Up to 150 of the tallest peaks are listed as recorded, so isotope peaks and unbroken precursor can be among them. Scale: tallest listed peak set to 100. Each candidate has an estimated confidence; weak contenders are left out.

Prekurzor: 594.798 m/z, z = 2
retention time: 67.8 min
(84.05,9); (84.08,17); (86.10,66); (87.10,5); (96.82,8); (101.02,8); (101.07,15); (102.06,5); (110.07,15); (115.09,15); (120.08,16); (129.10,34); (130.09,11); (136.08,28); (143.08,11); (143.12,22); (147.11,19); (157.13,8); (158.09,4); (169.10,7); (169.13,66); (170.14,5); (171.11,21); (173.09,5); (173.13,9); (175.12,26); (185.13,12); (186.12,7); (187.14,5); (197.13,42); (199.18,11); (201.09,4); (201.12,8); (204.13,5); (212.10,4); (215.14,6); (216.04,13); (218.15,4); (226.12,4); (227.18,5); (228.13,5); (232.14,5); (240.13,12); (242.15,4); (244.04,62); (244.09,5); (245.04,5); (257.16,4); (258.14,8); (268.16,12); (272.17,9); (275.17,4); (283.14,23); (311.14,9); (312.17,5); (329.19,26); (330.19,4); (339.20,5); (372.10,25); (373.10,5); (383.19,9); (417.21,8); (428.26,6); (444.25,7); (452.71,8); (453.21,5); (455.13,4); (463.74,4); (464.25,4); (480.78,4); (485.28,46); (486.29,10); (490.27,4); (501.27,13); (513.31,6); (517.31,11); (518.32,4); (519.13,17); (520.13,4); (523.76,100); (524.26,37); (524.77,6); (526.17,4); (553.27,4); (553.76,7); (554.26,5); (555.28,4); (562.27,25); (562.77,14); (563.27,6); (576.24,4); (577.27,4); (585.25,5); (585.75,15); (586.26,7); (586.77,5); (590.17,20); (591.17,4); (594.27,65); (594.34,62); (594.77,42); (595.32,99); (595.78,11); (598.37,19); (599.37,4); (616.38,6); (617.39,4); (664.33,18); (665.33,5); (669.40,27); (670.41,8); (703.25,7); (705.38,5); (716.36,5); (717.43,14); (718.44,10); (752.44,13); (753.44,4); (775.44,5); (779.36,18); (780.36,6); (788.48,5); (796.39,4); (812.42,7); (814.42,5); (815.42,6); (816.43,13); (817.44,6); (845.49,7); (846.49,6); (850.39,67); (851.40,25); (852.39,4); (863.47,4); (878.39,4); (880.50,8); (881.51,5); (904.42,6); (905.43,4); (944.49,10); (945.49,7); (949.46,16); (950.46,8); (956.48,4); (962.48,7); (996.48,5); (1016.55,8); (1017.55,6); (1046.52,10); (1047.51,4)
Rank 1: AAPVADYGPAEK (almost certain)
PTMs: none; Formula: C53H81N13O18; Calculated mass: 1187.5823 Da; Share of listed intensity explained: 27%; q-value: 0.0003; Precursor neutral mass: 1187.581 Da; Stretches of unproven order: P9-E11
Ions assigned:
84.05	E-H2O immonium
84.08	K-NH3 immonium
102.06	E immonium
115.09	a2
129.10	y1-H2O
130.09	y1-NH3
136.08	Y immonium
143.08	b2
147.11	y1
226.12	int GPA
240.13	b3
258.14	y2-H2O
268.16	int APV
339.20	b4
383.19	int PVAD
444.25	y4
501.27	y5
523.76	y10++
524.26	y10++ M+1
524.77	y10++ M+2
664.33	y6
665.33	y6 M+1
779.36	y7
780.36	y7 M+1
850.39	y8
851.40	y8 M+1
852.39	y8 M+2
949.46	y9
950.46	y9 M+1
1046.52	y10

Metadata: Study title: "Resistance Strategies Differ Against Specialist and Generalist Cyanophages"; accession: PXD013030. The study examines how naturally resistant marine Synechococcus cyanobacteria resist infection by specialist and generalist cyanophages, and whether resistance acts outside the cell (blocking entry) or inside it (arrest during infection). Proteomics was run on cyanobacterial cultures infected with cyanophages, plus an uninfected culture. Recorded for this sample: organism: Synechococcus; treatment: cyanophage infection. Proteins were proteolysed with trypsin. Precursors were fragmented using HCD; instrument: Q Exactive.